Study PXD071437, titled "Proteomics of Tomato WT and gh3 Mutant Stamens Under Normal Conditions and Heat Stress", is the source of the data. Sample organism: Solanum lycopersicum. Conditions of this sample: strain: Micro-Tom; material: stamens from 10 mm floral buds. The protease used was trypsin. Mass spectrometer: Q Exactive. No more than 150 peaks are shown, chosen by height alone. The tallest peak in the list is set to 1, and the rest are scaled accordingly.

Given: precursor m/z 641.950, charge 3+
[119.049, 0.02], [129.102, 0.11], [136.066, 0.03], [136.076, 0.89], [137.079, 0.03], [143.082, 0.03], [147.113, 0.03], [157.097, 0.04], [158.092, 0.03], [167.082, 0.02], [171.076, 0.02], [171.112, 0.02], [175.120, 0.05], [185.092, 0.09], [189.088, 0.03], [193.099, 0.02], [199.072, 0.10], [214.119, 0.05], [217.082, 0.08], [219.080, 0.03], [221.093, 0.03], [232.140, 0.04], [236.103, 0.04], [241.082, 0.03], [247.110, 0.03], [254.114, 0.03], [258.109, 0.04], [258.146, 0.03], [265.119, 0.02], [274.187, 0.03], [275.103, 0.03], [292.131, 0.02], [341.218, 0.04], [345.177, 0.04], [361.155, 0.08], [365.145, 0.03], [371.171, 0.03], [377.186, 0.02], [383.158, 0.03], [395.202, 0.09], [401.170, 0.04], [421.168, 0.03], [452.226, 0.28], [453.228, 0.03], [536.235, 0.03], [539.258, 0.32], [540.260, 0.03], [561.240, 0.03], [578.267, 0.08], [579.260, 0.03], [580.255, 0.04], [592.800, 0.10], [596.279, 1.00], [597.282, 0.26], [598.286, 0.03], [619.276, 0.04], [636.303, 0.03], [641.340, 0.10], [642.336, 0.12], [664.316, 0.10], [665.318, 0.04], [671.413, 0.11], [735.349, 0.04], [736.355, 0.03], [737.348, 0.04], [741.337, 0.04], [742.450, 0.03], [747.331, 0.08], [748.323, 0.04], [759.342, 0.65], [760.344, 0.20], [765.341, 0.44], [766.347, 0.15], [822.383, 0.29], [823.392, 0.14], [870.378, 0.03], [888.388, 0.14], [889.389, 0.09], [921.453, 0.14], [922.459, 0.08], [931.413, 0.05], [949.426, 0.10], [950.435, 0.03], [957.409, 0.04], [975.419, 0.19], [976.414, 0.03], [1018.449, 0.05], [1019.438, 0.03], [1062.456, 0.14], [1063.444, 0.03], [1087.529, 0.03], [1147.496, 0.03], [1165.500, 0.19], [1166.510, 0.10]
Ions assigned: 596.279 y6, 136.076 imm(Y), 759.342 y7, 765.341 b6, 539.258 y5, 452.226 y4, 597.282 y6 isotope, 760.344 y7 isotope, 975.419 y9, 1165.500 b10, 766.347 b6 isotope, 1062.456 y10, 888.388 y8, 949.426 b8, 1166.510 b10 isotope, 199.072 internal SE-H2O, 395.202 y3, 185.092 internal PS, 889.389 y8 isotope, 747.331 b6-H2O, 217.082 internal SE, 578.267 y6-H2O, 931.413 b8-H2O, 175.120 y1, 1018.449 b9-H2O, 619.276 b5-NH3, 580.255 y11++, 737.348 a6, 401.170 internal EPSS, 957.409 y9-H2O, 232.140 y2, 345.177 b3, 258.109 internal QE, 741.337 y7-H2O, 157.097 internal PS-CO, 540.260 y5 isotope, 1019.438 b9-NH3, 636.303 b5, 158.092 y1-NH3, 976.414 y9 isotope, 221.093 internal YG, 1147.496 b10-H2O, 371.171 y7-H2O++, 365.145 internal YGSG, 950.435 b8 isotope, 870.378 y8-H2O, 137.079 imm(Y) isotope, 189.088 internal SE-CO, 453.228 y4 isotope, 598.286 y6 2nd isotope, 167.082 internal PS-H2O, 292.131 internal YQ, 193.099 internal YG-CO
Top candidate: KSEYQEPSSEYGSGYGR
How sure: confident
Mods: none; Elemental formula: C82H118N22O32; Calculated mass: 1922.8282 Da; Bonds covered: 13 of 16; Protein: Uncharacterized protein (A0A3Q7FB67); Measured neutral mass: 1922.828 Da